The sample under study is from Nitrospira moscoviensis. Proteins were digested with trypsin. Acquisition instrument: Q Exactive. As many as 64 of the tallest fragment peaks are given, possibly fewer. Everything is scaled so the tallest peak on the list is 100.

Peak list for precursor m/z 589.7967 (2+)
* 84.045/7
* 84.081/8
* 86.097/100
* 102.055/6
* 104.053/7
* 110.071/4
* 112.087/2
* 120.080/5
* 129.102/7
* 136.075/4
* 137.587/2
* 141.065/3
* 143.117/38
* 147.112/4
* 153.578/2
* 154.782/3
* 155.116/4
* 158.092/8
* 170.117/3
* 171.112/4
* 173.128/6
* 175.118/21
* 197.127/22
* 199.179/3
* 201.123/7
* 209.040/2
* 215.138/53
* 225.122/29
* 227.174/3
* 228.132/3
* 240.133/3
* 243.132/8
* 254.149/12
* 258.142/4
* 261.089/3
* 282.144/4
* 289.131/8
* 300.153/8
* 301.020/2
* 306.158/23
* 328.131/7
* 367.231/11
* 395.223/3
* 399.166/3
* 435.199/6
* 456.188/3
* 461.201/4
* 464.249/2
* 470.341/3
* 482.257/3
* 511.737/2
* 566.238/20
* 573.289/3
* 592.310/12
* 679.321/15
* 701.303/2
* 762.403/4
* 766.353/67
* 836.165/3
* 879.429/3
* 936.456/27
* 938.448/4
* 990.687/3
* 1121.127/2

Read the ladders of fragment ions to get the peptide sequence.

Since the precursor at m/z 589.7967 has charge 2+, its neutral mass is 1177.579 Da.

y ladder (C-terminus first), start = water + proton (19.018):
y1 175.118: +156.100 = R
y2 306.158: +131.040 = M
y3 435.199: +129.041 = E
y4 566.238: +131.039 = M
y5 679.321: +113.083 = L/I
y6 766.353: +87.032 = S
y7 879.429: +113.076 = L/I
y8 936.456: +57.027 = G
From the final y ion to the full peptide (MH+): 242.13 = a gap, perhaps E + L/I, or K + N

b series, N-terminal residue first, counted from a proton (1.007):
b2 243.132: +242.125 = a gap, perhaps E + L/I, or K + N
b3 300.153: +57.021 = G

That gives <242.125>GLSLMEMR; these steps do not settle the rest. I and L are not distinguished.

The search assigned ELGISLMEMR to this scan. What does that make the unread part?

242.125 Da is EL, whose residues add up to 242.127.
Peptide mass: 1177.584 Da (calculated).

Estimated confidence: near certain
Peak identities:
| m/z | ion |
|---|---|
| 175.118 | y1 |
| 306.158 | y2 |
| 435.199 | y3 |
| 566.238 | y4 |
| 679.321 | y5 |
| 766.353 | y6 |
| 879.429 | y7 |
| 936.456 | y8 |
| 243.132 | b2 |
| 300.153 | b3 |
| 158.092 | y1-NH3 |
| 289.131 | y2-NH3 |
| 225.122 | b2-H2O |
| 282.144 | b3-H2O |
| 395.223 | b4-H2O |
| 482.257 | b5-H2O |
| 102.055 | a1 |
| 215.138 | a2 |
| 143.117 | LG-CO internal |
| 171.112 | LG internal |
| 173.128 | IS-CO internal |
| 201.123 | IS internal |
| 240.133 | GIS-H2O internal |
| 258.142 | GIS internal |
| 261.089 | ME internal |
| 461.201 | SLME internal |
| 84.045 | Imm-E-H2O |
| 86.097 | Imm-L/I |
| 104.053 | Imm-M |
| 112.087 | Imm-R-NH3 |